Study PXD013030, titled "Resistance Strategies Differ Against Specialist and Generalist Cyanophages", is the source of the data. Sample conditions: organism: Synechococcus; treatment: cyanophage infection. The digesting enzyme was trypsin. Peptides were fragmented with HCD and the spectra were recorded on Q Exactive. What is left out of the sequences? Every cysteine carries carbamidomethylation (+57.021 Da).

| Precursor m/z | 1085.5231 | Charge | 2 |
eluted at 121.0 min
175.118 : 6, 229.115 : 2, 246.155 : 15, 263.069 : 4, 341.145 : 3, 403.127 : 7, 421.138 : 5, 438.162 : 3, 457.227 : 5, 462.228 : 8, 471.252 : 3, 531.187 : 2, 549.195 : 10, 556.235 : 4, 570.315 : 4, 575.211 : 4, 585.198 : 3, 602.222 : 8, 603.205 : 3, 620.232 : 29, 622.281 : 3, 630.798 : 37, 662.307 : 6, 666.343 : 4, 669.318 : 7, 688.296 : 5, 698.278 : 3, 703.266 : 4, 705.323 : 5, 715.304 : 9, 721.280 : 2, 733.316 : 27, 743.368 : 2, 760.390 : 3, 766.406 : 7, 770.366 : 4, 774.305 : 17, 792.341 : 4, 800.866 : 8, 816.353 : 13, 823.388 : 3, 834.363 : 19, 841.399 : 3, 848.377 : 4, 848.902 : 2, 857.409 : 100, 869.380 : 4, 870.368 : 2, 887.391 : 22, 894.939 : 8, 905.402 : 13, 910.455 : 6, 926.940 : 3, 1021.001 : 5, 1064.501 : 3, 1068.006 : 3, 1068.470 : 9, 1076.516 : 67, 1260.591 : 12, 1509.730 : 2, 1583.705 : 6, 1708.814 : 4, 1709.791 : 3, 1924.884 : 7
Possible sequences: {"EVIDLPQDAANRGEAESEAR": "confident, 99%"}
Molecular formula: C88H144N28O36
Theoretical neutral mass: 2169.0298 Da
Precursor mass error: +0.8 ppm
Matched intensity: 51%
Bond coverage: 10 of 19
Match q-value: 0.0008
Precursor neutral mass: 2169.032 Da
Order not fixed by the main ion series: I3-D4, P6-D8, A9-R12, G13-E14, A15-E16, S17-E18
Explained peaks:
175.118 : 6 "y1", 229.115 : 2 "b2", 246.155 : 15 "y2", 263.069 : 4 "none", 341.145 : 3 "internal PQD", 403.127 : 7 "none", 421.138 : 5 "none", 438.162 : 3 "none", 457.227 : 5 "b4", 462.228 : 8 "y4", 471.252 : 3 "none", 531.187 : 2 "none", 549.195 : 10 "none", 556.235 : 4 "none", 570.315 : 4 "b5", 575.211 : 4 "none", 585.198 : 3 "none", 602.222 : 8 "none", 603.205 : 3 "none", 620.232 : 29 "none", 622.281 : 3 "y12-NH3²⁺", 630.798 : 37 "y12²⁺", 662.307 : 6 "y6", 666.343 : 4 "none", 669.318 : 7 "none", 688.296 : 5 "none", 698.278 : 3 "none", 703.266 : 4 "none", 705.323 : 5 "none", 715.304 : 9 "none", 721.280 : 2 "none", 733.316 : 27 "none", 743.368 : 2 "none", 760.390 : 3 "none", 766.406 : 7 "none", 770.366 : 4 "none", 774.305 : 17 "none", 792.341 : 4 "none", 800.866 : 8 "y15²⁺", 816.353 : 13 "none", 823.388 : 3 "none", 834.363 : 19 "none", 841.399 : 3 "none", 848.377 : 4 "y8", 848.902 : 2 "y16-NH3²⁺", 857.409 : 100 "y16²⁺", 869.380 : 4 "none", 870.368 : 2 "none", 887.391 : 22 "none", 894.939 : 8 "none", 905.402 : 13 "none", 910.455 : 6 "b8", 926.940 : 3 "none", 1021.001 : 5 "y19²⁺", 1064.501 : 3 "none", 1068.006 : 3 "none", 1068.470 : 9 "none", 1076.516 : 67 "p-H2O²⁺", 1260.591 : 12 "y12", 1509.730 : 2 "none", 1583.705 : 6 "y15-NH3", 1708.814 : 4 "b16", 1709.791 : 3 "none", 1924.884 : 7 "b18"